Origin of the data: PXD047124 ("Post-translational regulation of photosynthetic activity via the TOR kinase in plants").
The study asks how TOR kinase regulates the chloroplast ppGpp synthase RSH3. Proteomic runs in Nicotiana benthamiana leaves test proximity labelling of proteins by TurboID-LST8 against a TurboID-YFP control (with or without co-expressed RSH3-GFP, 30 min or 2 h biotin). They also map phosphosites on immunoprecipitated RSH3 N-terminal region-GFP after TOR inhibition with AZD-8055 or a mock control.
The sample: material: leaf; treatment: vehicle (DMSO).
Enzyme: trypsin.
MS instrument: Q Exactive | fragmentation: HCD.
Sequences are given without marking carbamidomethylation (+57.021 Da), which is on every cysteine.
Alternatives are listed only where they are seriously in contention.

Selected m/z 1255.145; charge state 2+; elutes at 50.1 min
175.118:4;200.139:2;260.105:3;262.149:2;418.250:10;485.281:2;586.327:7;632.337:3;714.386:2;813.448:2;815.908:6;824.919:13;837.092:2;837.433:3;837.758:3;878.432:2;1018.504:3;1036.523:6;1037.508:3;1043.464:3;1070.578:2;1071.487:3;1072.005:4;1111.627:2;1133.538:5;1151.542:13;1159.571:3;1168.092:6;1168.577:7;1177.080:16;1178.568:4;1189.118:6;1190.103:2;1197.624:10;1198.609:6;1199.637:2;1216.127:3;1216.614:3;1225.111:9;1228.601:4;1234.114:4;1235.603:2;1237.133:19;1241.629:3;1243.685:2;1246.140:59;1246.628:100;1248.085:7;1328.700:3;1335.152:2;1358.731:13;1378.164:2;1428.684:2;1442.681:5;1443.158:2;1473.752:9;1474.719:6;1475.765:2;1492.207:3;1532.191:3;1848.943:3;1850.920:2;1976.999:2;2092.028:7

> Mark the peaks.
175.118 is y1; 262.149 is y2; 418.250 is y3; 1036.523 is y8; 1151.542 is y9; 824.919 is y13(2+); 1197.624 is y20(2+); 1243.685 is b11; 1358.731 is b12; 1473.752 is b13; 1848.943 is b16; 1976.999 is b17; 2092.028 is b18; 1168.092 is b20(2+); 1018.504 is y8-H2O; 1133.538 is y9-H2O; 815.908 is y13-H2O(2+); 1189.118 is y20-NH3(2+); 1037.508 is b18-H2O(2+); 1159.571 is b20-NH3(2+); 1246.140 is precursor-H2O(2+); 1246.628 is precursor-NH3(2+)

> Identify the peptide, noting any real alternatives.
- DITLGFVDLLRDDFVEQDRSR - 0.90

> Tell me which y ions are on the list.
y1, y2, y3, y8, y9, y13 and y20.

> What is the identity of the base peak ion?
What appears at m/z 1246.628 is precursor-NH3(2+), namely the whole peptide after loss of ammonia.

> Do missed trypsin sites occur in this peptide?
2, after R11 and R19.